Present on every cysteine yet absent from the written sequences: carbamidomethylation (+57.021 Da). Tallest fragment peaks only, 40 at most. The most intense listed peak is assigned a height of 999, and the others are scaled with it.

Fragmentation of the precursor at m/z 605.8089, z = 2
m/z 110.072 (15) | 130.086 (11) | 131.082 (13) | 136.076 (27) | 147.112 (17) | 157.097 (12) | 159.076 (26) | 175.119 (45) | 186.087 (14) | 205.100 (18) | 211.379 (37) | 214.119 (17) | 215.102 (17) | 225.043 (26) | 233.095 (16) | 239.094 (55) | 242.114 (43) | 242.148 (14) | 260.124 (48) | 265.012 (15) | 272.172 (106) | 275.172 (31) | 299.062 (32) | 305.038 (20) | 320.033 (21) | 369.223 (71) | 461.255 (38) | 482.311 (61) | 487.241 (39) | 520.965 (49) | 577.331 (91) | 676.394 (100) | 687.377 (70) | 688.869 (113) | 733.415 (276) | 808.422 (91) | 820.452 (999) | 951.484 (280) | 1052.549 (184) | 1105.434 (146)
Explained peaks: a2 = 131.082 | int. GV = 157.097 | b2 = 159.076 | y1 = 175.119 | int. TM-CO = 205.100 | int. TM = 233.095 | b3-H2O = 242.114 | b3 = 260.124 | y5 = 577.331 | y6 = 676.394 | y7 = 733.415 | y8 = 820.452 | y9 = 951.484 | y10 = 1052.549
Best match: SATMSGVTTSLR
Confidence in the match: 0.99
Lower-ranked matches: none found
PTMs: none; Monoisotopic mass: 1209.6023 Da; Mass error: +0.8 ppm; Intensity explained: 65%; Cleavages seen: 7 of 11; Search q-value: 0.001; Observed mass: 1209.603 Da; Cleavage: one end was not made by the enzyme; Residues whose order the peaks leave open: S1-A2, T8-L11

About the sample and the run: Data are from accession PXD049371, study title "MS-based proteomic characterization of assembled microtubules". The sample comes from Bos taurus. Recorded for this sample: material: purified brain tubulin; treatment: none (purified tubulin). The peptides result from digestion with trypsin. MS instrument: Q Exactive HF.